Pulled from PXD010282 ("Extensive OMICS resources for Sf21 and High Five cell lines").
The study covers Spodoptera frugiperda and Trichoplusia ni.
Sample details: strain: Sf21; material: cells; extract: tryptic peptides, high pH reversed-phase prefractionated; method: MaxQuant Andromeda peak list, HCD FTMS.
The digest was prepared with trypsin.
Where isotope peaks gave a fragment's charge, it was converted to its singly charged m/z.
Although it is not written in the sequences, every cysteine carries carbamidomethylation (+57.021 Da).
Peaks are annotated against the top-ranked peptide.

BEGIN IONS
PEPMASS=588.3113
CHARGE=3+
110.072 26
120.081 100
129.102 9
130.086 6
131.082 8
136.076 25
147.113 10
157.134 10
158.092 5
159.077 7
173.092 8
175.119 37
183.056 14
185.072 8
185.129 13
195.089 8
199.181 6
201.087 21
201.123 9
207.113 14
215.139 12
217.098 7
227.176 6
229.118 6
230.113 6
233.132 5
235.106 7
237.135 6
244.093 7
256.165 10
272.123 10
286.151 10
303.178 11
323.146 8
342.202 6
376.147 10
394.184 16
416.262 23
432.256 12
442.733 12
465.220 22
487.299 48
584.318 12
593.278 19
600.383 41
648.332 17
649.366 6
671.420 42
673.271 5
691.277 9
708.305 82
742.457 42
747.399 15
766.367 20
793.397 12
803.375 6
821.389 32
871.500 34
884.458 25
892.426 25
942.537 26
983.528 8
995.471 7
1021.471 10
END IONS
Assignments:
y1 175.119
y2 303.178
y3 416.262
y4 487.299
y5 600.383
y6 671.420
y7 742.457
y8 871.500
y9 942.537
b2 195.089
b4 323.146
b5 394.184
b6 465.220
b7 593.278
b8 708.305
b9 821.389
b10 892.426
b11 1021.471
y1-NH3 158.092
y2-NH3 286.151
b8-NH3 691.277
b9-H2O 803.375
a9 793.397
int LA-CO 157.134
int AE-CO 173.092
int LA 185.129
int AE 201.087
int DL-CO 201.123
int DL 229.118
int QD 244.093
int AAL 256.165
int AEA 272.123
imm(H) 110.072
Candidate: GHGAAAQDLAEAALALQR, 99%
PTMs: none
Chemical formula: C74H123N25O25
Monoisotopic mass: 1761.9122 Da
Mass error: -0.1 ppm
Matched intensity: 63%
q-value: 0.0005
Order taken from the database: G1-H2, G3-A4